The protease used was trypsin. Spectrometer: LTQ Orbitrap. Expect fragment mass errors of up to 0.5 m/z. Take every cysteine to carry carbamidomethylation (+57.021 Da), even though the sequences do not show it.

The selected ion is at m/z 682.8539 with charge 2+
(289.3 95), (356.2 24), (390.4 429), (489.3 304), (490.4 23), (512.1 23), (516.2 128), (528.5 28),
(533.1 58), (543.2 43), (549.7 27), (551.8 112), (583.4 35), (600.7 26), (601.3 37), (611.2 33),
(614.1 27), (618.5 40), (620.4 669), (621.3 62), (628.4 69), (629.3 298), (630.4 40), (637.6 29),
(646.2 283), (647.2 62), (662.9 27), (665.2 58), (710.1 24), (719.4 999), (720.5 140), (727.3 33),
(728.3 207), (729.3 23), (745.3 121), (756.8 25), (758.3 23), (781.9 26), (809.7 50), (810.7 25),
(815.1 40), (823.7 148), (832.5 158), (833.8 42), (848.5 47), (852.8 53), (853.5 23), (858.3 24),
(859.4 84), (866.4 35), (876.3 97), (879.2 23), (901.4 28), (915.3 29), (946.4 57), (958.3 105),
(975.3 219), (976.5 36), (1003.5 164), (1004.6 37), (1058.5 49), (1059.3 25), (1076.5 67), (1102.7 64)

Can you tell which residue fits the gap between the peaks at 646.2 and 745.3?
Spacing 99.1 -> valine (V), residue mass 99.1.

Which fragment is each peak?
289.3 is y3 +GGR; 390.4 is y4 +T; 489.3 is y5 +V; 620.4 is y6 +M; 719.4 is y7 +V; 832.5 is y8 +I; 946.4 is y9 +N; 1003.5 is y10 +G; 551.8 is y11(2+) +V; 533.1 is b5; 646.2 is b6 +I; 745.3 is b7 +V; 876.3 is b8 +M; 975.3 is b9 +V; 1076.5 is b10 +T; 516.2 is b5-17; 628.4 is b6-18; 629.3 is b6-17; 727.3 is b7-18; 728.3 is b7-17; 858.3 is b8-18; 859.4 is b8-17; 958.3 is b9-17; 1058.5 is b10-18; 490.4 is y5+i; 621.3 is y6+i; 630.4 is b6-17+i; 647.2 is b6+i; 720.5 is y7+i; 729.3 is b7-17+i; 1004.6 is y10+i; 1059.3 is b10-18+i

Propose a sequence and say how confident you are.
- FDVGNIVMVTGGR 99%

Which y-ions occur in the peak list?
y3, y4, y5, y6, y7, y8, y9, y10 and y11.